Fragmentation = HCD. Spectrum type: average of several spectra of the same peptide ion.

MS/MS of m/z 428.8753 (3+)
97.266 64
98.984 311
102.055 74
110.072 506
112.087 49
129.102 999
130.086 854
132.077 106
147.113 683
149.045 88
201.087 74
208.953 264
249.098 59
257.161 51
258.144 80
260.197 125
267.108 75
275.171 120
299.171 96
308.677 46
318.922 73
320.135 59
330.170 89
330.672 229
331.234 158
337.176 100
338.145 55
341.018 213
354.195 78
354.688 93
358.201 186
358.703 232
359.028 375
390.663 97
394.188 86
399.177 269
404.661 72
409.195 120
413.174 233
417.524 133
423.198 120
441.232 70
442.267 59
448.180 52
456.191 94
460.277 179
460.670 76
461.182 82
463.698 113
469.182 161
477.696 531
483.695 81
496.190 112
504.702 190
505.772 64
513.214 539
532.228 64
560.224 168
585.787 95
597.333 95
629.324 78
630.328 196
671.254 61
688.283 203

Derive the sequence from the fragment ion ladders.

The precursor appears at m/z 428.8753 with charge 3+; its neutral mass is 1283.604 Da.

Starting from water plus a proton (19.018), the y series reads from the C-terminus:
y1 147.113: +128.095 = K
y2 260.197: +113.084 = L/I
y3 331.234: +71.037 = A
y4 460.277: +129.043 = E
y5 597.333: +137.056 = H
From the final y ion to the full peptide (MH+): 687.28 = a stretch that the mass alone does not identify

From the N-terminus, the b series, with one proton (1.007) as its origin:
b(n) 560.224: +559.217 = a stretch that the mass alone does not identify
b(n) 688.283: +128.059 = Q

From these steps alone: [559.217 Da]QHEALK. L = Leu or Ile.

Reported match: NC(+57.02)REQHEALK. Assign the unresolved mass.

The gap of 559.217 is NC(+57.02)RE, calculated 559.217.
Whole peptide: calculated 1283.604 Da, measured 1283.604.

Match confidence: 99%
Annotation: 102.055 [E immonium] | 110.072 [H immonium] | 112.087 [R-17 immonium] | 129.102 [y1-18] | 130.086 [y1-17] | 147.113 [y1] | 201.087 [internal EA] | 249.098 [internal HE-18] | 260.197 [y2] | 267.108 [internal HE] | 299.171 [y5^2+] | 320.135 [internal HEA-18] | 331.234 [y3] | 338.145 [internal HEA] | 354.195 [y6-18^2+] | 354.688 [y6-17^2+] | 404.661 [b6-17^2+] | 413.174 [b6^2+] | 423.198 [p-17^3+] | 442.267 [y4-18] | 460.277 [y4] | 469.182 [b7-17^2+] | 477.696 [b7^2+] | 504.702 [b8-17^2+] | 505.772 [y8^2+] | 513.214 [b8^2+] | 532.228 [a4] | 560.224 [b4] | 585.787 [y9^2+] | 597.333 [y5] | 671.254 [b5-17] | 688.283 [b5]